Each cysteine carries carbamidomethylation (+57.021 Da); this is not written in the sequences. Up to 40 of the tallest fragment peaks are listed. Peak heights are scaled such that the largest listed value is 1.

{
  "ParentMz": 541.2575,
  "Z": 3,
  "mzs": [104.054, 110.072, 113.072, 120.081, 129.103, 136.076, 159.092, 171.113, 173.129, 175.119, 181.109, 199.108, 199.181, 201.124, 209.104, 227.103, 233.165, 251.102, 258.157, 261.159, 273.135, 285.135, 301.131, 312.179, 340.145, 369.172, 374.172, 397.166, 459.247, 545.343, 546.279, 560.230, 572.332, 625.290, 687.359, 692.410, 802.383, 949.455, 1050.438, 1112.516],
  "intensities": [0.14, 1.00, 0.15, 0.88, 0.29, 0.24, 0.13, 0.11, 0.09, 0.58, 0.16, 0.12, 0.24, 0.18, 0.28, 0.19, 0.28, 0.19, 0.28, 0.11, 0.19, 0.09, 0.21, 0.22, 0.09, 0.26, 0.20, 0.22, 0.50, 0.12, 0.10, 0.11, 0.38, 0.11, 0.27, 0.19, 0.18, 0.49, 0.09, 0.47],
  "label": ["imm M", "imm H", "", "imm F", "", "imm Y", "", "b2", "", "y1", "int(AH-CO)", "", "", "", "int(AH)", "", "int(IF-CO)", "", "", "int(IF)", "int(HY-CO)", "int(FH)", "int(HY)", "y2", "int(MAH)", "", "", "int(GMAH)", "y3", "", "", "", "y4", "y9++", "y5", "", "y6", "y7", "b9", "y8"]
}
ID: IGMAHYFDDIFHR [0.99]
Modified residues: none
Precursor error: -0.0 ppm
Intensity explained: 72%
Cleavages seen: 10 of 12
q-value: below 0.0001
Organism: Neurospora crassa
Precursor neutral mass: 1620.751 Da
Stretches of unproven order: I1-G2, M3-A4

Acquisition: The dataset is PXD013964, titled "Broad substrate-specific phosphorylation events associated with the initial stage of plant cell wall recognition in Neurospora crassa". The biological source of the sample is Neurospora crassa. Sample details: strain: FGSC 2489; genotype: wild type; medium: Vogel's salts, pre-grown on 2% sucrose; treatment: cellobiose; dose: 0.5%; time: 2 minute. Protease for the digest: trypsin. Tandem mass spectra were obtained on Q Exactive.